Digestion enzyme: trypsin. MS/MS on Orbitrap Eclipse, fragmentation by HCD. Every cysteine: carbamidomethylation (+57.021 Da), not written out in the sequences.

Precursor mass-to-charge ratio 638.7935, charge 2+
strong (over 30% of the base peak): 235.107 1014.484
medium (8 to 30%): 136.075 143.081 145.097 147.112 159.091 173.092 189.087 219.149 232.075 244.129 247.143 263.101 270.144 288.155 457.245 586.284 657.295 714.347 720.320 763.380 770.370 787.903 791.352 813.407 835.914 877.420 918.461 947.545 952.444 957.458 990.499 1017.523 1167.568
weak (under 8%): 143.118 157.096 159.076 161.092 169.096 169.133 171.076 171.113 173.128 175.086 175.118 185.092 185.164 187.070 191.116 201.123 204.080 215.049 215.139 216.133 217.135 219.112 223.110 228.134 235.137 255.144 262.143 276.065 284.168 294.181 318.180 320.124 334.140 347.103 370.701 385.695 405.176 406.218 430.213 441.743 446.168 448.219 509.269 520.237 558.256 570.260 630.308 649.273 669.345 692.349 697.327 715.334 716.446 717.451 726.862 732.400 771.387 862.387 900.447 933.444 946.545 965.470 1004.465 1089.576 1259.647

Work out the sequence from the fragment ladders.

The precursor's neutral mass is 1275.572 Da, given m/z 638.7935 and charge 2+.

Series: y; read from: C-terminus; start: water plus a proton (19.018):
y1 147.112: +128.094 = K
y2 294.181: +147.069 = F
y3 457.245: +163.064 = Y
y4 586.284: +129.039 = E
y5 714.347: +128.063 = Q
y6 813.407: +99.060 = V
y7 900.447: +87.040 = S
y8 957.458: +57.011 = G
y9 1014.484: +57.026 = G
What is left from the last y ion to MH+: 262.10 = a gap (could be D + F, or M + M, in either order)

In the b series, reading runs from the N-terminus and begins at a proton (1.007):
b2 263.101: +262.094 = a gap (could be D + F, or M + M, in either order)
b3 320.124: +57.023 = G

These singly charged ions give only part of the sequence: [262.094]GGSVQEYFK.

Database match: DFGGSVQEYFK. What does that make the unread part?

Gap 262.094 -> DF (262.095)
Whole peptide: calculated 1275.577 Da, measured 1275.572.

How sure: 0.99
Peak identities: 136.08 [immonium Y]; 147.11 [y1]; 235.11 [a2]; 244.13 [int. GSV]; 263.10 [b2]; 294.18 [y2]; 320.12 [b3]; 446.17 [b5-H2O]; 457.25 [y3]; 586.28 [y4]; 697.33 [y5-NH3]; 714.35 [y5]; 813.41 [y6]; 900.45 [y7]; 957.46 [y8]; 1014.48 [y9]
Another precursor seems to contribute: TAPSAVTAAAAAAAAAEEESR [z=3] - 173.09 [b2]; 175.12 [y1]; 270.14 [b3]; 520.24 [y4]; 649.27 [y5]; 791.35 [y7]; 862.39 [y8]; 1004.47 [y10]